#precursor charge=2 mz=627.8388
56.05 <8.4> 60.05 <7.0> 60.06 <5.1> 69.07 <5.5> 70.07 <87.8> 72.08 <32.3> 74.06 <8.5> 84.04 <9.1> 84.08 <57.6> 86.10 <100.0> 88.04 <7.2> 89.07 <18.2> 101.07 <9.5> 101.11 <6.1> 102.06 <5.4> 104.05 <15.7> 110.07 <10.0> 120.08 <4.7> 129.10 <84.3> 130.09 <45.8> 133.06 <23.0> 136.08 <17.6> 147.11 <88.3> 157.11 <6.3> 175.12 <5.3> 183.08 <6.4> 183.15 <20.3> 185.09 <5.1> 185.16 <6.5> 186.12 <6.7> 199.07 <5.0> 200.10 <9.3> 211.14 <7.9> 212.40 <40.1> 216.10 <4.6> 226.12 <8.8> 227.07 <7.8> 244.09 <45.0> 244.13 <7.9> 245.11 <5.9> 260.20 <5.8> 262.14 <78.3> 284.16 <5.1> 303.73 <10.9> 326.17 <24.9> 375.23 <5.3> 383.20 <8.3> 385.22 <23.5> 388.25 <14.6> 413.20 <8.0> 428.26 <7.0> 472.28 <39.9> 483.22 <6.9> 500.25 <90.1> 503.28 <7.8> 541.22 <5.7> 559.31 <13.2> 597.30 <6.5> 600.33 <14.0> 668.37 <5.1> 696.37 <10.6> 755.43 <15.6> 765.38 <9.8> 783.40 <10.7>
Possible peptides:
1. RIDDPVSPIDK - almost certain
Modified residues: none
Theoretical neutral mass: 1253.6616 Da
Intensity explained: 72%
Cleavages seen: 8 of 10
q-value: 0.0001
Protein match: Probable potassium transport system protein Kup (kup, A0A3F3H1F0)
Residues: 676-686
Protein's organism: Fructobacillus tropaeoli
Measured neutral mass: 1253.663 Da
Order not shown by the fragments: R1-D3
Peaks accounted for:
mz,ion
147.11,y1
262.14,y2
375.23,y3
472.28,y4
559.31,y5
755.43,y7
385.22,b3
500.25,b4
597.30,b5
696.37,b6
783.40,b7
129.10,y1-H2O
130.09,y1-NH3
244.13,y2-H2O
245.11,y2-NH3
483.22,b4-NH3
765.38,b7-H2O
383.20,b7-H2O(2+)
668.37,a6
183.15,int PI-CO
185.09,int SP
211.14,int PI
284.16,int PVS
326.17,int PID
413.20,int SPID
60.05,immonium S
70.07,immonium P
72.08,immonium V
84.08,immonium K-NH3
86.10,immonium L/I
88.04,immonium D
101.11,immonium K

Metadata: Species of origin: Fructobacillus tropaeoli. Recorded for this sample: strain: CRL 2034; material: cell-free extract; medium: MRSf; time: 24 h growth; extract: size-exclusion chromatography selenium peak fraction, trypsin digest. Proteins were proteolysed with trypsin. The peptide ions were fragmented by HCD; the mass spectrometer was Q Exactive HF.